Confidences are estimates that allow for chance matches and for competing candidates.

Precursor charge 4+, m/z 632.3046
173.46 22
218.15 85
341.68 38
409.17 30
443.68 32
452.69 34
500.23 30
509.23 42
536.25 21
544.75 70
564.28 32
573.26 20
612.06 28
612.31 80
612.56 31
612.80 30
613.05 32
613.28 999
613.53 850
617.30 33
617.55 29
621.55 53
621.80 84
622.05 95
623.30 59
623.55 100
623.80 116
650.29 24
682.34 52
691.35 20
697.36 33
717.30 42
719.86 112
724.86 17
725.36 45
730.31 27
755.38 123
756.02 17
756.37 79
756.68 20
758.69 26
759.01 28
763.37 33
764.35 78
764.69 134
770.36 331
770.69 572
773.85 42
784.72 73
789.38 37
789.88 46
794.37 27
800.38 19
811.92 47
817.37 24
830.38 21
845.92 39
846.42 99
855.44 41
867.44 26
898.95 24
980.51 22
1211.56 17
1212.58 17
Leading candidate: [Carbamyl]-MFDRHSSLAGC[Carbamidomethyl]QIINYRTDAK
Assignment confidence: 60%
Peak labels: 218.15 (y2); 867.44 (y7); 980.51 (y8); 691.35 (y11^2); 719.86 (y12^2); 755.38 (y13^2); 811.92 (y14^2); 855.44 (y15^2); 898.95 (y16^2); 697.36 (y18^3); 784.72 (y20^3); 730.31 (b5); 409.17 (b6^2); 452.69 (b7^2); 509.23 (b8^2); 544.75 (b9^2); 573.26 (b10^2); 717.30 (b12^2); 773.85 (b13^2); 830.38 (b14^2); 770.36 (b19^3); 682.34 (y11-H2O^2); 846.42 (y15-H2O^2); 443.68 (b7-H2O^2); 500.23 (b8-H2O^2); 536.25 (internal YRTD); 770.69 (b19^3+i)

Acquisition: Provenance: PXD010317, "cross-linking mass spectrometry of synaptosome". Taxonomy: Mus musculus. Digestion protease: trypsin. The measurements used LTQ Orbitrap Elite as the mass spectrometer and CID for fragmentation.